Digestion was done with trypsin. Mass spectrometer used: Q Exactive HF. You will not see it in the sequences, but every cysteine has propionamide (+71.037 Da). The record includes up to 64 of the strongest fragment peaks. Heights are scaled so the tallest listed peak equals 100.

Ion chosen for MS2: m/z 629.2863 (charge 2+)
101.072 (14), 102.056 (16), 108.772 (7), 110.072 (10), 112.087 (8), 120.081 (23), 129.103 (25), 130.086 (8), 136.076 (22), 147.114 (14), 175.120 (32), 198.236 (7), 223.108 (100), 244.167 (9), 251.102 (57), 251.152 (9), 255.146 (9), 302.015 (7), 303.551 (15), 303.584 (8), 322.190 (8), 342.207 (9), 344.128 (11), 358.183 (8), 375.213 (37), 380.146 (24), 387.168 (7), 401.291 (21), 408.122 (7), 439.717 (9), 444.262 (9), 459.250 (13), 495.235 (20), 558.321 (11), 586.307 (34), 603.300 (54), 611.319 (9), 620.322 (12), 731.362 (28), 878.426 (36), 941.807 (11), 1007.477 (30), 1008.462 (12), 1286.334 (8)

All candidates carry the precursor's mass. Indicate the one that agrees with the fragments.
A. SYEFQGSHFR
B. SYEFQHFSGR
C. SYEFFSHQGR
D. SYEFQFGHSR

Pick A, SYEFQGSHFR. In terms of matched b and y ions, the counts are 10 for A, 8 for B, 7 for C and 8 for D.

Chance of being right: 0.99
Fragment matches:
101.072  imm(Q)
102.056  imm(E)
110.072  imm(H)
112.087  imm(R-NH3)
120.081  imm(F)
136.076  imm(Y)
175.120  y1
223.108  a2
251.102  b2
322.190  y2
380.146  b3
439.717  y7++
459.250  y3
495.235  y8-H2O++
603.300  y5
731.362  y6
878.426  y7
1007.477  y8